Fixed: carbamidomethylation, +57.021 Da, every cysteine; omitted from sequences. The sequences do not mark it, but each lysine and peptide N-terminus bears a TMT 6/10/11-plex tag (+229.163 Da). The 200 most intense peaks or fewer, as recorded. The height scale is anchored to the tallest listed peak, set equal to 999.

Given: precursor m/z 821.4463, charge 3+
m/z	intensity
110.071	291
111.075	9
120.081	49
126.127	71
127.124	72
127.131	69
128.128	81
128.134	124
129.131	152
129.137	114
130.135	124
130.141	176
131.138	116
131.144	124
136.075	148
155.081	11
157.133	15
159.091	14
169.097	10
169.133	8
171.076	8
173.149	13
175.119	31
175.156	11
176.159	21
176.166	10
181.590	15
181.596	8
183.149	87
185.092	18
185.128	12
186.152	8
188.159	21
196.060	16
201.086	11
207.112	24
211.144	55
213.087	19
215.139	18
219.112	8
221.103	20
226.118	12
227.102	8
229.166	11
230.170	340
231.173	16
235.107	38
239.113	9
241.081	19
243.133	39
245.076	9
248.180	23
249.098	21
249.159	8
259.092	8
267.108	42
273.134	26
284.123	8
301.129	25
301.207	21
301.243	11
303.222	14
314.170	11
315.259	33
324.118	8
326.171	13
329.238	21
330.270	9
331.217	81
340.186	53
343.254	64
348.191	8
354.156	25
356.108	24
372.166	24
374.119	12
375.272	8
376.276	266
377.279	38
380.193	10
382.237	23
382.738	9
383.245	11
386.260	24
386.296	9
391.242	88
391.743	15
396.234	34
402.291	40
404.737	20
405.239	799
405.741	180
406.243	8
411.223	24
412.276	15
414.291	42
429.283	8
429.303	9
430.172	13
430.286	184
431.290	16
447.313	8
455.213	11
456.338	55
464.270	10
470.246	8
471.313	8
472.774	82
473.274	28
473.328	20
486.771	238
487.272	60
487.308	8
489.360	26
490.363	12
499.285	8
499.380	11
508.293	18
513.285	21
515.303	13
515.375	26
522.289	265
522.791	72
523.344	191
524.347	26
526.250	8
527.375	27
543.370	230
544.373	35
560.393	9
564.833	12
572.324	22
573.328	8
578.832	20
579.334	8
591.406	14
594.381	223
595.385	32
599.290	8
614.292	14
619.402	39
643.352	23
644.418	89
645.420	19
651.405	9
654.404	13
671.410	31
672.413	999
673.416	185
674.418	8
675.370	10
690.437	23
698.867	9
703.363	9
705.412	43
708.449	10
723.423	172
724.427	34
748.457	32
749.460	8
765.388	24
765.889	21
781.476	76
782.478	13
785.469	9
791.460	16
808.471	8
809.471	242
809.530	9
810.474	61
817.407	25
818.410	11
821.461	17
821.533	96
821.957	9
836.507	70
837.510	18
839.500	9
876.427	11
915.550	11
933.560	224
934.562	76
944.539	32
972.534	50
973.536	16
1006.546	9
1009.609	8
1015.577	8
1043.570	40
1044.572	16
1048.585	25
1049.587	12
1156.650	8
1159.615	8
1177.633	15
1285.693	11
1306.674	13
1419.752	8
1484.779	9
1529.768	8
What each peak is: 110.071: imm H, 111.075: imm H 13C, 120.081: imm F, 126.127: reporter, 127.124: reporter, 127.131: reporter, 128.128: reporter, 128.134: reporter, 129.131: reporter, 129.137: reporter, 130.135: reporter, 130.141: reporter, 131.138: reporter, 131.144: reporter, 136.075: imm Y, 157.133: int(AL-CO), 183.149: int(PL-CO), 185.092: int(DP-CO), 185.128: int(AL), 201.086: int(EA), 207.112: int(YA-CO), 211.144: int(PL), 213.087: int(DP), 215.139: int(LE-CO), 219.112: int(AF), 230.170: tag ion, 231.173: tag ion 13C, 235.107: int(YA), 239.113: int(EH-CO), 241.081: int(EE-H2O), 243.133: int(LE), 245.076: int(ED), 249.098: int(EH-H2O), 259.092: int(EE), 267.108: int(EH), 273.134: int(HY-CO), 301.129: int(HY), 303.222: a1, 314.170: int(ALE), 326.171: int(DPL), 331.217: b1, 340.186: int(PLE), 348.191: int(YAL), 356.108: int(EED-H2O), 372.166: int(HYA), 374.119: int(EED), 376.276: y1, 377.279: y1 13C, 380.193: int(LEH), 396.234: b5-H2O^2, 402.291: a2, 405.239: b5^2, 405.741: b5^2 13C, 406.243: b5^2 13C2, 411.223: int(PLEA), 412.276: b2-H2O, 430.172: int(EHY), 430.286: b2, 431.290: b2 13C, 455.213: int(EDPL), 486.771: b6^2, 487.272: b6^2 13C, 513.285: b7-H2O^2, 515.375: a3, 522.289: b7^2, 522.791: b7^2 13C, 523.344: y2, 524.347: y2 13C, 543.370: b3, 544.373: b3 13C, 578.832: b8^2, 579.334: b8^2 13C, 594.381: y3, 595.385: y3 13C, 643.352: b9^2, 644.418: a4, 645.420: a4 13C, 654.404: b4-H2O, 672.413: b4, 673.416: b4 13C, 674.418: b4 13C2, 698.867: b10-H2O^2, 705.412: y4-H2O, 723.423: y4, 724.427: y4 13C, 765.388: b11^2, 765.889: b11^2 13C, 781.476: a5, 782.478: a5 13C, 791.460: b5-H2O, 809.471: b5, 810.474: b5 13C, 836.507: y5, 837.510: y5 13C, 915.550: y6-H2O, 933.560: y6, 934.562: y6 13C, 944.539: a6, 972.534: b6, 973.536: b6 13C, 1015.577: a7, 1043.570: b7, 1044.572: b7 13C, 1048.585: y7, 1049.587: y7 13C, 1156.650: b8, 1159.615: y8-H2O, 1177.633: y8, 1285.693: b9, 1306.674: y9, 1419.752: y10, 1529.768: b11
Best match: TVLEHYALEEDPLEAFK 99%
Mass error: +1.0 ppm | Bond coverage: 16 of 16 | Order not shown by the fragments: none

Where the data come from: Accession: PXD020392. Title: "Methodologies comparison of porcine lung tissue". The sample comes from Sus scrofa domesticus. Sample conditions: material: lung tissue; tmt mix: control and hydrogen sulfide inhalation lung samples; fraction: fraction 4. Digestion: trypsin. Spectra were acquired by HCD fragmentation; the instrument was Orbitrap Fusion Lumos.